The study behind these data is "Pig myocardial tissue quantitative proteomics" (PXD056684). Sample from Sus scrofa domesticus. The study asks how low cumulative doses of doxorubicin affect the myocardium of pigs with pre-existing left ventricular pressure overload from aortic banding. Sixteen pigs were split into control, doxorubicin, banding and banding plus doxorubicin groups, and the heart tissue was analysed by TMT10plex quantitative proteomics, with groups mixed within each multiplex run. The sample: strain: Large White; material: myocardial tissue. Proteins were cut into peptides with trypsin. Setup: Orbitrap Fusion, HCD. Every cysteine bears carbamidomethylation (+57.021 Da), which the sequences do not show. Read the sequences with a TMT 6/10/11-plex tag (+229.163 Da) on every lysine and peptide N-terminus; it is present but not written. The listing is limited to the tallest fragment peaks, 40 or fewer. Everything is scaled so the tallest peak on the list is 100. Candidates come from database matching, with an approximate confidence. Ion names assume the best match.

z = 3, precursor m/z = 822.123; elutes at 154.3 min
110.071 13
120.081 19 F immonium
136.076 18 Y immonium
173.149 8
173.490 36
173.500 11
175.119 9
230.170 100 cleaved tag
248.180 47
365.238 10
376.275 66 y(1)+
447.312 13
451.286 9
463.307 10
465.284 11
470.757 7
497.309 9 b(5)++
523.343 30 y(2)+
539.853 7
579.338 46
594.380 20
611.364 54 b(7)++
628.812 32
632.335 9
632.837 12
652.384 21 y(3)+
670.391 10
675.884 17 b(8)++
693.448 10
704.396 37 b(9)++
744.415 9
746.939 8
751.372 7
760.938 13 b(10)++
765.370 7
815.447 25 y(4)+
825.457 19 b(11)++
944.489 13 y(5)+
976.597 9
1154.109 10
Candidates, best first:
1. FKTTGLDEGLEYEFK, very high, 99%
Calculated monoisotopic mass: 2463.3506 Da
Backbone bonds with an ion: 9 of 14
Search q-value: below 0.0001
Precursor neutral mass: 2463.347 Da
Residues the ladder does not order: F1-G5, L6-D7